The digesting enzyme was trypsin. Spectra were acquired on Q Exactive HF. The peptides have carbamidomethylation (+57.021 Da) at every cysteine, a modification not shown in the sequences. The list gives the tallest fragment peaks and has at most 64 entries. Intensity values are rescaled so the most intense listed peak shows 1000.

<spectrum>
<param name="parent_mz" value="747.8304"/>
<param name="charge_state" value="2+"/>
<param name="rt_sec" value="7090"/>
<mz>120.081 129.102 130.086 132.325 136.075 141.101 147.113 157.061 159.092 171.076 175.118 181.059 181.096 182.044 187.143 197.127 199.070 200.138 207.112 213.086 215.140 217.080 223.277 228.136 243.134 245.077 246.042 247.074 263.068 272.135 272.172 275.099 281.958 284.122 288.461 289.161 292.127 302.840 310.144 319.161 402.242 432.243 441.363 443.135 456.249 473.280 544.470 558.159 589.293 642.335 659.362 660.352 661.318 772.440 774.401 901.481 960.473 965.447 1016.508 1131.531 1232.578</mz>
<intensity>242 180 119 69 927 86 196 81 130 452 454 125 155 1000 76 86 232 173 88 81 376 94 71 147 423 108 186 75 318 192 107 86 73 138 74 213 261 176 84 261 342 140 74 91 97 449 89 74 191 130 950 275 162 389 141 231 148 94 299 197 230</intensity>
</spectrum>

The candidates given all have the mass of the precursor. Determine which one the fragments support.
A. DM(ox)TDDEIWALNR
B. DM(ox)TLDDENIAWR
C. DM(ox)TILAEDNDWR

Answer: A, DM(ox)TDDEIWALNR. Matched ions (b and y): 11 for A, 6 for B and 5 for C.

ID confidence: 99%
Matched peaks:
175.118,y1
289.161,y2
402.242,y3
473.280,y4
659.362,y5
772.440,y6
901.481,y7
1016.508,y8
1131.531,y9
1232.578,y10
263.068,b2
272.135,y2-NH3
456.249,y4-NH3
642.335,y5-NH3
199.070,b2-CH4SO
159.092,immonium W